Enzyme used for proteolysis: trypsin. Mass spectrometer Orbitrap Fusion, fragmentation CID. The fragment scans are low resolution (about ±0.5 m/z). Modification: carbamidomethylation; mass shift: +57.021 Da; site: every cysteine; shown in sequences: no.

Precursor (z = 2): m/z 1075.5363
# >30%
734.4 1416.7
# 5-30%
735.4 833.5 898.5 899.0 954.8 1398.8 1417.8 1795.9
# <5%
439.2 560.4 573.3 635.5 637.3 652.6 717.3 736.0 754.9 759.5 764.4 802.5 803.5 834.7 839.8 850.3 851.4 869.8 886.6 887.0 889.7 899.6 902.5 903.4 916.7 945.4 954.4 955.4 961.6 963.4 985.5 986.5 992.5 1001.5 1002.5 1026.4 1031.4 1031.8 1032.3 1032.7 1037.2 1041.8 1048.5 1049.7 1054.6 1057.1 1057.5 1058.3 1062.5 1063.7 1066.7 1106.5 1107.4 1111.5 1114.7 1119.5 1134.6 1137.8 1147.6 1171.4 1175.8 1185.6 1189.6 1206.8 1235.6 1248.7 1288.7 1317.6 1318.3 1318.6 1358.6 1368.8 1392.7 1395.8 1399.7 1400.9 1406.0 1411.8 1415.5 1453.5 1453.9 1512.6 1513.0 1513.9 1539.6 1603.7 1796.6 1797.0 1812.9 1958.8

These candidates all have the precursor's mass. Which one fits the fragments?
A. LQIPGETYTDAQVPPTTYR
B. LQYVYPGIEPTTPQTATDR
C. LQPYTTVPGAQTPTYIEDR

A, LQIPGETYTDAQVPPTTYR. Totals of matched b and y ions: 20 for A, 4 for B and 2 for C.

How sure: 0.99
Matched peaks:
* 734.4 = y6
* 833.5 = y7
* 961.6 = y8
* 1248.7 = y11
* 1411.8 = y12
* 898.5 = y16(2+)
* 902.5 = b8
* 1416.7 = b13
* 1513.9 = b14
* 1812.9 = b17
* 1398.8 = b13-H2O
* 735.4 = y6 isotope
* 903.4 = b8 isotope
* 1417.8 = b13 isotope